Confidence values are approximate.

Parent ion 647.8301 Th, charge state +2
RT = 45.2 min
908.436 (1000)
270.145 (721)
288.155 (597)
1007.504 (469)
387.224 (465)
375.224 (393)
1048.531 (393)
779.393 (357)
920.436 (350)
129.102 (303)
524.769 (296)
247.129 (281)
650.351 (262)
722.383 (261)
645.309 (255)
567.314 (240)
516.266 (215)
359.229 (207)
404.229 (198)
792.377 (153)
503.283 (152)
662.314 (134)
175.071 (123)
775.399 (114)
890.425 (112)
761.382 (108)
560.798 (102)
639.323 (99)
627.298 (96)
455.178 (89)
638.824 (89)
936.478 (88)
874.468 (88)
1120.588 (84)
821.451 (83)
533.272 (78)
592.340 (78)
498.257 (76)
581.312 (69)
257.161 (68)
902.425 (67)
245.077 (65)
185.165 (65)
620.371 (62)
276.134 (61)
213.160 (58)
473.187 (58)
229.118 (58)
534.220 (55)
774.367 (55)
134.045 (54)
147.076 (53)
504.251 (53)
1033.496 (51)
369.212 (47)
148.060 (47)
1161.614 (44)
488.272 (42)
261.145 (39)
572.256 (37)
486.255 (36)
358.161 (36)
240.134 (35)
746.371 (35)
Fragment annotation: 134.045 is y(1), 247.129 is y(2), 375.224 is y(3), 503.283 is y(4), 650.351 is y(5), 779.393 is y(6), 908.436 is y(7), 1007.504 is y(8), 504.251 is y(8)(2+), 1120.588 is y(9), 560.798 is y(9)(2+), 175.071 is b(2), 288.155 is b(3), 387.224 is b(4), 516.266 is b(5), 645.309 is b(6), 792.377 is b(7), 920.436 is b(8), 1048.531 is b(9), 524.769 is b(9)(2+), 1161.614 is b(10), 581.312 is b(10)(2+), 229.118 is y(2)-18, 486.255 is y(4)-17, 761.382 is y(6)-18, 890.425 is y(7)-18, 270.145 is b(3)-18, 369.212 is b(4)-18, 498.257 is b(5)-18, 627.298 is b(6)-18, 774.367 is b(7)-18, 902.425 is b(8)-18, 147.076 is a(2), 359.229 is a(4), 488.272 is a(5), 638.824 is parent-18(2+), 639.323 is parent-17(2+), 185.165 is internal LV-28, 213.160 is internal LV, 257.161 is internal QK, 276.134 is internal FQ, 358.161 is internal VEE, 404.229 is internal FQK, 533.272 is internal EFQK, 534.220 is internal EEFQ
Top hit: SSLVEEFQKLD
Assignment confidence: 99%
Other contenders: nothing close
Mods: none
Molecular formula: C57H91N13O21
Precursor mass error: +0.3 ppm
Share of listed intensity explained: 82%
Precursor neutral mass: 1293.646 Da
Order taken from the database: none

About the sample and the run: Recorded for this sample: run type: standard. The spectra were recorded with HCD fragmentation. Sample: chemically synthesised peptides.